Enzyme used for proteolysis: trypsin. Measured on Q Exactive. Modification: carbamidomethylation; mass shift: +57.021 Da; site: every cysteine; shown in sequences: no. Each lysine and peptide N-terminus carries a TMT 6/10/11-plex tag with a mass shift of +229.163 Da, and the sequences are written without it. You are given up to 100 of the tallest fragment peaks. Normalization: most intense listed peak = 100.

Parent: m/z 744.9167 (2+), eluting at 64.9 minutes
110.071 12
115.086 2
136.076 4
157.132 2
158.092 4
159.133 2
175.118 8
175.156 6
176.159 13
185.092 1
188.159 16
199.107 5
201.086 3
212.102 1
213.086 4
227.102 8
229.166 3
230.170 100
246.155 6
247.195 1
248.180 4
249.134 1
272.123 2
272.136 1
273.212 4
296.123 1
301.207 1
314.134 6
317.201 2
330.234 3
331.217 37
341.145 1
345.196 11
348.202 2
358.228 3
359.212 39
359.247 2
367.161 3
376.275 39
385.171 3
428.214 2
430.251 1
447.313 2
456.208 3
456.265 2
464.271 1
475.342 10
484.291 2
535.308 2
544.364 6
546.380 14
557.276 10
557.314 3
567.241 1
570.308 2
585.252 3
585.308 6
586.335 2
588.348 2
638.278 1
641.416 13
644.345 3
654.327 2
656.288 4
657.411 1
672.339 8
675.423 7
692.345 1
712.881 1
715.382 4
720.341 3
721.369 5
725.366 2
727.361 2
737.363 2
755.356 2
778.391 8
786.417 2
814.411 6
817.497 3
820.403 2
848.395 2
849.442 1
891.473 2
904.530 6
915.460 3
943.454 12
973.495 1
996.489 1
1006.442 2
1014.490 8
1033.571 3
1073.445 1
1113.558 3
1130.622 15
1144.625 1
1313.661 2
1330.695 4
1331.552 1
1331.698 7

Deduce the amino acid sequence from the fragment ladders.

Precursor: m/z 744.9167; charge: 2+; neutral mass: 1487.819 Da.

Reading from the C-terminal end, the y series starts at water plus a proton (19.018):
y1 376.275: +357.257 = K(+229.16)
y2 475.342: +99.067 = V
y3 546.380: +71.038 = A
y4 675.423: +129.043 = E
y6 817.497: +142.074 = possibly A + A
y7 904.530: +87.033 = S
y8 1033.571: +129.041 = E
y9 1130.622: +97.051 = P
Difference between MH+ and the last y ion: 358.20 = E with the terminal +229.16

b fragments, read from the N-terminus, starting with one proton (1.007):
b1 359.212: +358.205 = E with the terminal +229.16
b2 456.265: +97.053 = P
b3 585.308: +129.043 = E
b4 672.339: +87.031 = S
b6 814.411: +142.072 = possibly A + A
b7 943.454: +129.043 = E
b8 1014.490: +71.036 = A
b9 1113.558: +99.068 = V
From the end of the b ladder to the whole peptide (MH+, less water): 357.26 = K(+229.16)

Sequence with mass gaps: EPES{142.072}EAVK.

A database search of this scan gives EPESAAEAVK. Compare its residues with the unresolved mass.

The gap of 142.072 is AA, calculated 142.074.
The whole peptide comes to 1487.824 Da, against 1487.819 measured.

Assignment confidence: 0.99
Assignments: [(376.28, "y1"), (475.34, "y2"), (546.38, "y3"), (675.42, "y4"), (817.50, "y6"), (904.53, "y7"), (1033.57, "y8"), (1130.62, "y9"), (359.21, "b1"), (456.27, "b2"), (585.31, "b3"), (672.34, "b4"), (814.41, "b6"), (943.45, "b7"), (1014.49, "b8"), (1113.56, "b9"), (359.25, "y1-NH3"), (657.41, "y4-H2O"), (654.33, "b4-H2O"), (725.37, "b5-H2O"), (996.49, "b8-H2O"), (331.22, "a1"), (557.31, "a3"), (644.35, "a4"), (786.42, "a6"), (915.46, "a7"), (272.12, "AAE internal"), (296.12, "PES-H2O internal"), (314.13, "PES internal"), (385.17, "PESA internal"), (456.21, "PESAA internal"), (585.25, "PESAAE internal"), (230.17, "cleaved tag")]